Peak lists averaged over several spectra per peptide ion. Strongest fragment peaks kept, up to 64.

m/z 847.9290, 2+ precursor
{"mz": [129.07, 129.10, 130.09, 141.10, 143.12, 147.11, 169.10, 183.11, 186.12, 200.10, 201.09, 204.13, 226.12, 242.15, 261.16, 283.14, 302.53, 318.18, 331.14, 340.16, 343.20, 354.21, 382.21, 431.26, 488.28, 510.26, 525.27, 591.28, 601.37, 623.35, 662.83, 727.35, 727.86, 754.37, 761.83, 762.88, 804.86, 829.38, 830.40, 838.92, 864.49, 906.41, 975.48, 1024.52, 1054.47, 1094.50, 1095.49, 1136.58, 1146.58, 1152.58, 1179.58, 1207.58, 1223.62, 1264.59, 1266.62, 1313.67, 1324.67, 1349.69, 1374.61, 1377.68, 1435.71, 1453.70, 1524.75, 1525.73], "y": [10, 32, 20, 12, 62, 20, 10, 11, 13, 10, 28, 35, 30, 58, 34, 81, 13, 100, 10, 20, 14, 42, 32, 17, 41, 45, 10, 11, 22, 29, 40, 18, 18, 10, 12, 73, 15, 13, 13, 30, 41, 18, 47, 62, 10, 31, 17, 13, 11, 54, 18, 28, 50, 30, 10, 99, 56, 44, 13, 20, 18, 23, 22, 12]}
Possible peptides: {"GIAETAQC[Carbamidomethyl]GAILGIGGGK with a sodium ion in place of a proton (+21.982 Da) (unlocalised)": "99%"}
Protein's organism: Escherichia coli
Explained peaks:
129.07 int GA
143.12 a2+
169.10 y1+
200.10 int AQ
201.09 int AE
226.12 y2+
242.15 b3+
283.14 y3+
340.16 y4+
510.26 y6+
525.27 b6-H2O+
623.35 y7+
662.83 y14++
727.35 y15++
727.86 y15++ isotope
754.37 y16-NH3++
762.88 y16++
838.92 parent-H2O++
864.49 y10+
1024.52 y11+
1054.47 b11-H2O+
1152.58 y12+
1223.62 y13+
1324.67 y14+
1435.71 y15-H2O+
1453.70 y15+
1524.75 y16+

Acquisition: The sample was prepared from Escherichia coli. Fragmentation technique: HCD.